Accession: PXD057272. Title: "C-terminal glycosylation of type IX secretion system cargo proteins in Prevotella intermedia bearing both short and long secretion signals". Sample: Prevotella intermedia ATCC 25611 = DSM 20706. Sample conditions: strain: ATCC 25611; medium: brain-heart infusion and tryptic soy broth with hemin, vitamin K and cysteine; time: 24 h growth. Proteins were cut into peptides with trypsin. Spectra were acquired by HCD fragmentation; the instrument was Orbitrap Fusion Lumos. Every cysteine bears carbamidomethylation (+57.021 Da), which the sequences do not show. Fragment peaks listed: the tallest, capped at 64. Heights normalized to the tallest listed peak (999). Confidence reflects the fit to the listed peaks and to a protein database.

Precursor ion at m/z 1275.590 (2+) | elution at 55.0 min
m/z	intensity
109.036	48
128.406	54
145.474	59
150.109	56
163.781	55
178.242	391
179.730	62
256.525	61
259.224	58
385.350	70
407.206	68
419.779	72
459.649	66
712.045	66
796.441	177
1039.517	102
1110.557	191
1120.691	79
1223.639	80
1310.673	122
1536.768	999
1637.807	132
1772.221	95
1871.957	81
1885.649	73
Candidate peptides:
1) YTEQEDFTPESIAGADILYMTR - strong
Theoretical neutral mass: 2549.1632 Da | Backbone bonds with an ion: 8 of 21 | From protein: Aspartate carbamoyltransferase (pyrB, A0A2A6ECV3) | Position in protein: 203-224 | Organism: Prevotella intermedia | Precursor neutral mass: 2549.165 Da
Marked peaks: {"y14+": 1536.768, "y10+": 1110.557, "y6+": 796.441, "y15+": 1637.807, "y12+": 1310.673, "y9+": 1039.517, "y11+": 1223.639, "y3+": 407.206}